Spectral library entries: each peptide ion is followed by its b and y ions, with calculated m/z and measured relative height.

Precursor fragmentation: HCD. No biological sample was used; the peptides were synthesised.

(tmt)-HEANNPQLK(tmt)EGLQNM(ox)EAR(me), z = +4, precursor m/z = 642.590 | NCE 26
189.1346 20 y1
248.6395 20 b2^2+
260.1717 50 y2
284.1581 50 b3^2+
325.6500 30 y5^2+
341.1795 170 b4^2+
367.2291 30 b1
389.2143 30 y3
389.6793 190 y6^2+
398.2010 529 b5^2+
446.2213 30 y7^2+
446.7274 110 b6^2+
474.7320 20 y8^2+
496.2717 50 b2
497.6208 70 b9^3+
510.7567 230 b7^2+
516.6186 10 y11^3+
536.2497 40 y4
540.6351 50 b10^3+
559.3048 30 y12^3+
559.6422 110 b11^3+
567.3088 160 b3
591.6557 999 y13^3+
597.3369 60 b12^3+
629.6700 60 y14^3+
640.0231 50 b13^3+
650.2927 170 y5
667.6843 20 y15^3+
678.0374 20 b14^3+
681.3517 120 b4
717.8823 260 y10^2+
727.0492 20 b15^3+
745.9276 40 b9^2+
774.4243 300 y11^2+
778.3512 180 y6
795.3947 400 b5
810.4489 20 b10^2+
838.4536 110 y12^2+
838.9597 110 b11^2+
886.9800 460 y13^2+
891.4353 30 y7
895.5017 40 b12^2+
944.0014 30 y14^2+
948.4567 50 y8
959.5310 10 b13^2+
1077.4994 40 y9

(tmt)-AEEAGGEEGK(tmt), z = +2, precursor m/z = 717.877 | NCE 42
301.2073 689 b1
376.2757 440 y1
430.2499 999 b2
433.2972 799 y2
559.2925 929 b3
562.3398 370 y3
630.3297 490 b4
687.3511 280 b5
691.3824 110 y4
744.3726 270 b6
748.4039 230 y5
805.4253 480 y6
873.4152 470 b7
876.4624 480 y7
1002.4578 270 b8
1005.5050 210 y8
1059.4792 150 b9

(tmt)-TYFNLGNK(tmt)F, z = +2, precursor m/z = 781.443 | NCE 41
331.2179 799 b1
494.2812 649 b2
523.3442 310 y2
637.3871 210 y3
641.3496 549 b3
694.4086 609 y4
698.9031 70 b8^2+
755.3926 999 b4
807.4926 380 y5
868.4766 320 b5
921.5355 340 y6
925.4981 200 b6
1039.5410 200 b7
1068.6040 250 y7
1231.6672 150 y8

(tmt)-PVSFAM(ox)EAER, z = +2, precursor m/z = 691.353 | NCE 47
175.1190 999 y1
304.1616 70 y2
327.2230 40 b1
375.1987 350 y3
426.2914 290 b2
504.2412 140 y4
513.3234 440 b3
660.3918 310 b4
731.4290 320 b5
1078.5441 10 b8

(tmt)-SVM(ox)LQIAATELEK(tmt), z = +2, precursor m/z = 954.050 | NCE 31
317.2022 285 b1
376.2757 785 y1
416.2707 428 b2
505.3183 285 y2
563.3060 285 b3
618.4024 428 y3
676.3901 214 b4
747.4450 214 y4
804.4487 428 b5
848.4927 428 y5
917.5328 285 b6
919.5298 571 y6
988.5699 214 b7
990.5669 999 y7
1059.6069 143 b8
1103.6510 500 y8
1160.6547 71 b9
1231.7096 357 y9
1289.6973 143 b10
1344.7936 214 y10
1491.8290 71 y11
1531.8239 143 b12

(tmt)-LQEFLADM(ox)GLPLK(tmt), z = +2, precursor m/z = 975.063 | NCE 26
343.2543 170 b1
376.2757 310 y1
471.3128 110 b2
489.3598 20 y2
586.4125 999 y3
600.3555 190 b3
699.4966 50 y4
747.4238 140 b4
756.5181 100 y5
803.9392 10 y12^2+
860.5079 200 b5
903.5535 310 y6
931.5450 160 b6
1018.5804 130 y7
1046.5720 400 b7
1089.6176 120 y8
1193.6074 50 b8
1202.7017 50 y9
1250.6288 40 b9
1349.7700 60 y10
1363.7129 310 b10
1478.8126 30 y11
1573.8497 60 b12
1606.8712 30 y12

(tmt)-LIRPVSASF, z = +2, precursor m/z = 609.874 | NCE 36
166.0863 943 y1
253.1183 943 y2
343.2543 592 b1
404.7840 130 b5^2+
448.3000 296 b6^2+
456.3383 500 b2
483.8185 407 b7^2+
527.3345 999 b8^2+
607.3086 370 y6
612.4395 259 b3
763.4097 240 y7
808.5606 74 b5
876.4938 703 y8
895.5927 111 b6
966.6298 240 b7
1053.6617 130 b8

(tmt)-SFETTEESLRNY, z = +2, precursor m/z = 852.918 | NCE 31
182.0812 40 y1
296.1241 130 y2
317.2022 539 b1
452.2252 140 y3
464.2707 270 b2
565.3093 260 y4
593.3132 689 b3
652.3413 639 y5
694.3609 380 b4
705.3591 999 b10^2+
762.3806 569 b11^2+
781.3839 519 y6
795.4086 350 b5
910.4265 140 y7
924.4512 639 b6
1011.4742 210 y8
1053.4938 579 b7
1112.5219 549 y9
1140.5258 400 b8
1241.5645 280 y10
1253.6099 130 b9
1388.6328 370 y11